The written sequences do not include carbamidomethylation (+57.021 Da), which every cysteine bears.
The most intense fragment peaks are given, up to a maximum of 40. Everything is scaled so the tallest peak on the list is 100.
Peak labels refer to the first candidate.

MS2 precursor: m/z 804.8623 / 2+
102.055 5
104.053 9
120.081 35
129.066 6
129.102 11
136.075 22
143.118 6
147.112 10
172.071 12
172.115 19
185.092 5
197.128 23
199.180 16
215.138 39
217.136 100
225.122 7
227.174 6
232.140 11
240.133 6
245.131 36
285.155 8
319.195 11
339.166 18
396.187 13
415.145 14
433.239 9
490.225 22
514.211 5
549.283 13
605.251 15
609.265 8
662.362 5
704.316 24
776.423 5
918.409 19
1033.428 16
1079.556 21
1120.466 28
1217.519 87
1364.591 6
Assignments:
* 232.14 = y2
* 490.23 = y4
* 605.25 = y5
* 704.32 = y6
* 918.41 = y8
* 1033.43 = y9
* 1120.47 = y10
* 1217.52 = y11
* 609.27 = y11²⁺
* 1364.59 = y12
* 245.13 = b2
* 217.14 = a2
* 185.09 = internal PS
* 415.15 = internal PSDD
* 514.21 = internal PSDDV
* 102.06 = imm(E)
* 104.05 = imm(M)
* 120.08 = imm(F)
Likeliest peptide: MIFPSDDVVDEEGR
Match confidence: secure, 99%
Molecular formula: C68H105N17O26S
Theoretical neutral mass: 1607.7137 Da
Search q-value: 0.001
Termini: one end was not made by the enzyme

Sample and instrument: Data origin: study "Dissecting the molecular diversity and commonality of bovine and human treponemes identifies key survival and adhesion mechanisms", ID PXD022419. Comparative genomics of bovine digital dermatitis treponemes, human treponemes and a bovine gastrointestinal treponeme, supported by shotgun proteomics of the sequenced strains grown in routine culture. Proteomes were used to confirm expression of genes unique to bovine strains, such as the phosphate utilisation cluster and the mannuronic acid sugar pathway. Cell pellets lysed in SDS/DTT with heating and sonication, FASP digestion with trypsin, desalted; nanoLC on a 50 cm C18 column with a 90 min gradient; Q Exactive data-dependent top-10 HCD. Experimental condition: material: cell pellet. Digestion of the proteins employed trypsin. Instrument of acquisition: Q Exactive.